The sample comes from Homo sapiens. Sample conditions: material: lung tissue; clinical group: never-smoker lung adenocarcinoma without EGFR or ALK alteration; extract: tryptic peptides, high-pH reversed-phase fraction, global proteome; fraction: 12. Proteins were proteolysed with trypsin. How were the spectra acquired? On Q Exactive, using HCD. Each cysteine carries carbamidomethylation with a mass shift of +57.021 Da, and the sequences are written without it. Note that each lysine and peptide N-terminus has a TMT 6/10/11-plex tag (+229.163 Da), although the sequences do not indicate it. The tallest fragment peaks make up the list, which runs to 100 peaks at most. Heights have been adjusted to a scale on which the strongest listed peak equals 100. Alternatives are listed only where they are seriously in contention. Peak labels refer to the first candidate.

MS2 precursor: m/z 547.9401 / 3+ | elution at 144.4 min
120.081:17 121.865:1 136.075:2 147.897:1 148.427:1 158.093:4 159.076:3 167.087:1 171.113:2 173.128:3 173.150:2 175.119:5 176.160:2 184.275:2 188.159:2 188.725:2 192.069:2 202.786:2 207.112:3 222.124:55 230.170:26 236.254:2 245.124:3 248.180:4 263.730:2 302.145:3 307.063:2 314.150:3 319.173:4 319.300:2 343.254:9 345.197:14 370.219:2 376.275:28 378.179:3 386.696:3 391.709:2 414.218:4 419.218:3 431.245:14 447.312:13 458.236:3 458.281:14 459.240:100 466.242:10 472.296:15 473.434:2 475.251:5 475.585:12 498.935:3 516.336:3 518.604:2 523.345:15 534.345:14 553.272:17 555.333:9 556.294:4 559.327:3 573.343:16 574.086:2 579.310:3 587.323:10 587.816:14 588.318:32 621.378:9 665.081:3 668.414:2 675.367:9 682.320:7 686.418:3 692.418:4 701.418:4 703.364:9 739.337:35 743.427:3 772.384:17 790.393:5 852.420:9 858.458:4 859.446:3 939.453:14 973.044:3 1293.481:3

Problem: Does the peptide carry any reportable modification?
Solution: No modifications to list.

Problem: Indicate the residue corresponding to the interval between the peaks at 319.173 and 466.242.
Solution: The spacing of 147.069 matches phenylalanine (F), whose residue mass is 147.068.

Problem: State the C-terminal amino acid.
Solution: R (arginine).

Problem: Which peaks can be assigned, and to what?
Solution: 175.119 y1 +R, 319.173 y3 +GS, 466.242 y4 +F, 553.272 y5 +S, 682.320 y6 +E, 739.337 y7 +G, 852.420 y8 +L, 939.453 y9 +S, 345.197 b1 +D, 459.240 b2 +N, 556.294 b3 +P, 703.364 b4 +F, 790.393 b5 +S, 158.093 y1-NH3, 245.124 y2-NH3, 302.145 y3-NH3, 772.384 b5-H2O, 431.245 a2, 675.367 a4, 171.113 internal LG, 120.081 imm. F, 230.170 tag ion

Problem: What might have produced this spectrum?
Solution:
1. DNPFSLGESFGSR | 0.99

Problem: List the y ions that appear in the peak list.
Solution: y1, y3, y4, y5, y6, y7, y8 and y9.

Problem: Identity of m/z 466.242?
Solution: m/z 466.242: y4, the last 4 residues (FGSR), charge 1+.

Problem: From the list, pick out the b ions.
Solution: b1, b2, b3, b4 and b5.

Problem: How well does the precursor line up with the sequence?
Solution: Calculated m/z: 547.9405; error: -0.8 ppm.